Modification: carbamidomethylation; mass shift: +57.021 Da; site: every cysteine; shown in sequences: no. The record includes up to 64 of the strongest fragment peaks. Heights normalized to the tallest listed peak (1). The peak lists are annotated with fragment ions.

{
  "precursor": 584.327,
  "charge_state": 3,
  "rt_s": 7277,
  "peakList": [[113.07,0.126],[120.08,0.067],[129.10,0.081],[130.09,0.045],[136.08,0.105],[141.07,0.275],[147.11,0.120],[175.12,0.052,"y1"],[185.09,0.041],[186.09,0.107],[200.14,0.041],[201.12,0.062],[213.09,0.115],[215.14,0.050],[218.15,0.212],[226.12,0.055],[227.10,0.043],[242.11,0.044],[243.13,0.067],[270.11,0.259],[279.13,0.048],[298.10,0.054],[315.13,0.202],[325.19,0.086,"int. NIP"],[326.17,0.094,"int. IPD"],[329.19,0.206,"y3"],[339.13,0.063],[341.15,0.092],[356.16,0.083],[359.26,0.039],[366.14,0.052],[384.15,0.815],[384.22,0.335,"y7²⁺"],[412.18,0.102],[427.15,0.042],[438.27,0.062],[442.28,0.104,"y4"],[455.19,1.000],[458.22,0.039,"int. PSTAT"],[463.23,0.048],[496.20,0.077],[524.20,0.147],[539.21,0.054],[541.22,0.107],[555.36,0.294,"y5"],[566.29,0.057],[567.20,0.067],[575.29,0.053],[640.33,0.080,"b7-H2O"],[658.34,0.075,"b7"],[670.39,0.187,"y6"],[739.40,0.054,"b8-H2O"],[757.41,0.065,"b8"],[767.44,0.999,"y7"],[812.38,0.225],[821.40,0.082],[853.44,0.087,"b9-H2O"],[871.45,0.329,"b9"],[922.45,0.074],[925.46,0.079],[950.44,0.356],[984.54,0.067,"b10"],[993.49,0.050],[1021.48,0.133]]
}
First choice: LPSTATSVNIPDLLPGR, high, 99%
Chemical formula: C77H131N21O25 | Intensity explained: 34% | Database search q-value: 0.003 | Protein match: Fibronectin (FN1, P02751) | Location: 768-784 | Measured neutral mass: 1749.959 Da

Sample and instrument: Taxonomy: Homo sapiens. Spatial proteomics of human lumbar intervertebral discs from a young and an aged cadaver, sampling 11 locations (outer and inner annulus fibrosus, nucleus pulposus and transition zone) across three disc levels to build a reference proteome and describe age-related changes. Recorded for this sample: material: intervertebral disc; extract: 4M guanidine hydrochloride extract, tryptic peptides; fraction: high pH reversed-phase fraction 2. The digestion used trypsin. Run on Orbitrap Fusion Lumos, fragmented with HCD.